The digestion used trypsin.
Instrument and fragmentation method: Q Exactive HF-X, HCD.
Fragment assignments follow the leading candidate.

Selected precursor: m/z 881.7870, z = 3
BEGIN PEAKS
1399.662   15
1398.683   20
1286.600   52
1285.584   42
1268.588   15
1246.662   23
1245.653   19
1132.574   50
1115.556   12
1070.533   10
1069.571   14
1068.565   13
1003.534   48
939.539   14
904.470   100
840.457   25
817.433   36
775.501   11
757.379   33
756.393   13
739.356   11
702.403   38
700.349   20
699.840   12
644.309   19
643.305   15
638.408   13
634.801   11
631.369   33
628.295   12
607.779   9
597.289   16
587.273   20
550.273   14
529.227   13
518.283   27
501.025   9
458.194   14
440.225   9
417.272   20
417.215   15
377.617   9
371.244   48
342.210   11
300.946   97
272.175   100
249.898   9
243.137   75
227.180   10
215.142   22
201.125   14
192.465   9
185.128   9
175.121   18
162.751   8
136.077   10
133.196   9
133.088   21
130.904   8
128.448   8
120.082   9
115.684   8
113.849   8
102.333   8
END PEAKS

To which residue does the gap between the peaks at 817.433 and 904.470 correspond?
Subtraction gives 87.037, which matches the residue mass of serine (S) (87.032).

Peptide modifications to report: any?
Yes, the peptide is modified: oxidation on M21.

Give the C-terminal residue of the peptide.
R, that is, arginine.

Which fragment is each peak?
y1 = 175.121 | internal AI = 185.128 | a2 = 215.142 | internal IL = 227.180 | b2 = 243.137 | y2 = 272.175 | y3 = 371.244 | b4-18 = 440.225 | internal DNLD = 458.194 | y4 = 518.283 | b5 = 587.273 | y5 = 631.369 | y6-64 = 638.408 | y6 = 702.403 | b7-18 = 739.356 | b7 = 757.379 | y7 = 817.433 | y8 = 904.470 | y9-64 = 939.539 | y9 = 1003.534 | y10-17 = 1115.556 | y10 = 1132.574 | y11 = 1245.653 | y11 isotope = 1246.662 | b12-17 = 1268.588 | b12 = 1285.584 | b13 = 1398.683

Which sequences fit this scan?
IESQEGIDNLDAILEVSDALM[Oxidation]VPR
Confidence: high

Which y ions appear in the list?
y1, y2, y3, y4, y5, y6, y7, y8, y9, y10 and y11.

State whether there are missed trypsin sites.
No missed sites.

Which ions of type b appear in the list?
b2, b5, b7, b12 and b13.